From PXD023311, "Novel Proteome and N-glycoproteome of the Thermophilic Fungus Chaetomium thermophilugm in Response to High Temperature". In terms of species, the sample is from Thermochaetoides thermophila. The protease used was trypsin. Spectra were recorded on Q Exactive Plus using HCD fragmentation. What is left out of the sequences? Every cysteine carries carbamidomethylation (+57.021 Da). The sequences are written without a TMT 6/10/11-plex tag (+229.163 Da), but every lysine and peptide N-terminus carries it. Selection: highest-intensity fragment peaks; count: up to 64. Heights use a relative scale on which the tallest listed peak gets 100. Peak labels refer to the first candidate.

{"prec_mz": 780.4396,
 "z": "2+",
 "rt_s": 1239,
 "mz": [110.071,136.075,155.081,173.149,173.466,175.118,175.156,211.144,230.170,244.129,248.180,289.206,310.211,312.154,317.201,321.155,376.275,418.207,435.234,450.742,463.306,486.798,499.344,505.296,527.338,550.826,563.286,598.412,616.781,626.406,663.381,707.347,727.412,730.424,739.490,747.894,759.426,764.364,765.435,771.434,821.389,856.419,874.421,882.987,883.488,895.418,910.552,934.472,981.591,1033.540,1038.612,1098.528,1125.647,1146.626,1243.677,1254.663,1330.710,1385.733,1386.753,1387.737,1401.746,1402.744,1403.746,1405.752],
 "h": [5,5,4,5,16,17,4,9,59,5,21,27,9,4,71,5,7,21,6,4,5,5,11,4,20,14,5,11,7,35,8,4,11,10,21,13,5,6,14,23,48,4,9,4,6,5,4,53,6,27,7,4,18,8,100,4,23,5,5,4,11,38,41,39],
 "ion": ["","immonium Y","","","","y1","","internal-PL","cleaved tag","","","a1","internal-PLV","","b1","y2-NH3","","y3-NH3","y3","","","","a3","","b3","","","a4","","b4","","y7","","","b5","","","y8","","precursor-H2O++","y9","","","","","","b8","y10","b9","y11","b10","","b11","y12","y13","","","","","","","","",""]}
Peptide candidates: {"SPLVIGGGAGSPYR": 0.99}
Modified residues: only the fixed ones; Theoretical neutral mass: 1558.8670 Da; Precursor error: -1.5 ppm; Explained intensity: 63%; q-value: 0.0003; From protein: LCCL domain-containing protein (CTHT_0017330, G0S2I3); Residues: 226-239; Organism: Chaetomium thermophilum; Observed mass: 1558.865 Da